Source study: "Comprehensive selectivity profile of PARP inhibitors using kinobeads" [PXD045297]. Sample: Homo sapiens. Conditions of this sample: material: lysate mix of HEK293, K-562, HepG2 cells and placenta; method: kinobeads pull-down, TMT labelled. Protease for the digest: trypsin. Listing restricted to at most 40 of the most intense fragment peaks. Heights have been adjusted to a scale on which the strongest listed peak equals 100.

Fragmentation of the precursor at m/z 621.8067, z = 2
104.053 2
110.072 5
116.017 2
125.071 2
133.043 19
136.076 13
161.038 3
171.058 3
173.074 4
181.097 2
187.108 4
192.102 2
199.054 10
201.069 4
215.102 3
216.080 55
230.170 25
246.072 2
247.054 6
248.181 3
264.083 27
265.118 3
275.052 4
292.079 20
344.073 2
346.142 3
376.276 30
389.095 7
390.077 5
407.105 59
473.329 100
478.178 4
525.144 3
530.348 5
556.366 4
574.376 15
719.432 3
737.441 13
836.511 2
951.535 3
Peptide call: C[+57.0215]MDVYTPK[+229.1629]
Estimated probability: 0.99
Modified residues: carbamidomethylation on C1 and a TMT 6/10/11-plex tag on K8
Molecular formula: C51[13C]4H88N11[15N]O16S2
Calculated monoisotopic mass: 1241.5987 Da
Matched intensity: 74%
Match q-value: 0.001
Source protein: Casein kinase II subunit beta (CSNK2B, P67870)
Precursor neutral mass: 1241.599 Da
Residues whose order the peaks leave open: C1-M2
Annotated peaks:
- 104.053: imm M
- 133.043: a_1
- 136.076: imm Y
- 187.108: int. DV-CO
- 215.102: int. DV
- 230.170: intact tag
- 264.083: a_2
- 265.118: int. YT
- 292.079: b_2
- 346.142: int. MDV
- 376.276: y_1
- 389.095: b_3-H2O
- 407.105: b_3
- 473.329: y_2
- 556.366: y_3-H2O
- 574.376: y_3
- 719.432: y_4-H2O
- 737.441: y_4
- 836.511: y_5
- 951.535: y_6